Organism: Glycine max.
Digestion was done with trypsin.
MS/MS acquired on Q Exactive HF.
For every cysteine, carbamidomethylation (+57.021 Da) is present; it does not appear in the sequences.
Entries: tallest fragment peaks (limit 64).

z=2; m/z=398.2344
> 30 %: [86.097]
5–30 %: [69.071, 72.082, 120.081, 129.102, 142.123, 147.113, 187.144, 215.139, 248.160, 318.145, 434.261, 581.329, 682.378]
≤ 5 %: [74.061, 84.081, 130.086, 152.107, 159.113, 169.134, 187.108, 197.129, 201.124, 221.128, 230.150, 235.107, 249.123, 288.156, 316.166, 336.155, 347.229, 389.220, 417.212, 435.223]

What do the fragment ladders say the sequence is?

Precursor neutral mass is 794.454 Da (m/z 398.2344, charge state 2+).

y ions: C-terminus first, starting mass water plus a proton (19.018):
y1 147.113: +128.095 = K
y2 248.160: +101.047 = T
y3 347.229: +99.069 = V
y4 434.261: +87.032 = S
y5 581.329: +147.068 = F
y6 682.378: +101.049 = T
Last y ion to MH+: 113.08 = L/I

With a calculated mass of 794.454 Da, ITFSVTK is the matched peptide. Note that the steps do not separate L from I.

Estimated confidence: confident, 99%
Fragment assignments: 147.113 = y1; 248.160 = y2; 347.229 = y3; 434.261 = y4; 581.329 = y5; 682.378 = y6; 215.139 = b2; 129.102 = y1-H2O; 130.086 = y1-NH3; 230.150 = y2-H2O; 197.129 = b2-H2O; 187.144 = a2; 159.113 = int. SV-CO; 187.108 = int. SV; 201.124 = int. VT; 221.128 = int. TF-CO; 235.107 = int. FS; 249.123 = int. TF; 288.156 = int. SVT; 318.145 = int. TFS-H2O; 336.155 = int. TFS; 435.223 = int. TFSV; 72.082 = imm V; 74.061 = imm T; 84.081 = imm K-NH3; 86.097 = imm L/I; 120.081 = imm F